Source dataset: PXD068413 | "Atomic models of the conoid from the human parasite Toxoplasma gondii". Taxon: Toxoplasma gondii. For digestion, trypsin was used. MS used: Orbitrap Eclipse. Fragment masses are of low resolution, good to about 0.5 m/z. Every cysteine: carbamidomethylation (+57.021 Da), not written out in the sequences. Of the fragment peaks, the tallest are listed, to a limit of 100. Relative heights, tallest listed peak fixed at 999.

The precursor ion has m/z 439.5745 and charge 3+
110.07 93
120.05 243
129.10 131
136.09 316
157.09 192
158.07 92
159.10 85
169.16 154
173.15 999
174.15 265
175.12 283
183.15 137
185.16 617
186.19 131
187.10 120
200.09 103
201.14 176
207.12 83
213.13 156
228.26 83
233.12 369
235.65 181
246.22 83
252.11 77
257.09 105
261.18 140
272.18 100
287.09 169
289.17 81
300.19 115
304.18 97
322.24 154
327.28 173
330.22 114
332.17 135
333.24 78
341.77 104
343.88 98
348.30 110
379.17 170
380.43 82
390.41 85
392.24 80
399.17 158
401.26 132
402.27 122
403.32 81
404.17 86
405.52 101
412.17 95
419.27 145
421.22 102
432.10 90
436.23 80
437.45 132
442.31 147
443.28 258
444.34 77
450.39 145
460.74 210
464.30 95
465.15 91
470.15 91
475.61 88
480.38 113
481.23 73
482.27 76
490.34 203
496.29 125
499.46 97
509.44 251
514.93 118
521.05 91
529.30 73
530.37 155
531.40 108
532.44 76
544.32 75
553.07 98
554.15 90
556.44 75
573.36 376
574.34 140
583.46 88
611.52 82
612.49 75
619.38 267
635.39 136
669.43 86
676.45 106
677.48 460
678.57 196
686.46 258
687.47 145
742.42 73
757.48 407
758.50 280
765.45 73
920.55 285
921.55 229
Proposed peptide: VLSPYALHNFR (very strong)
Molecular formula: C62H93N17O15
Monoisotopic mass: 1315.7037 Da
Matched intensity: 29%
Bonds covered: 9 of 10
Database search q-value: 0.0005
Taxon: Toxoplasma gondii
Residues the ladder does not order: V1-L2
Annotated peaks: 110.07 (imm. H), 120.05 (imm. F), 136.09 (imm. Y), 175.12 (y1), 185.16 (a2), 213.13 (b2), 300.19 (b3), 322.24 (y2), 343.88 (y5^2), 419.27 (y3-17), 436.23 (y3), 460.74 (y7^2), 509.44 (y8^2), 553.07 (y9^2), 556.44 (y4-17), 573.36 (y4), 574.34 (y4 isotope), 686.46 (y5), 687.47 (y5 isotope), 757.48 (y6), 920.55 (y7)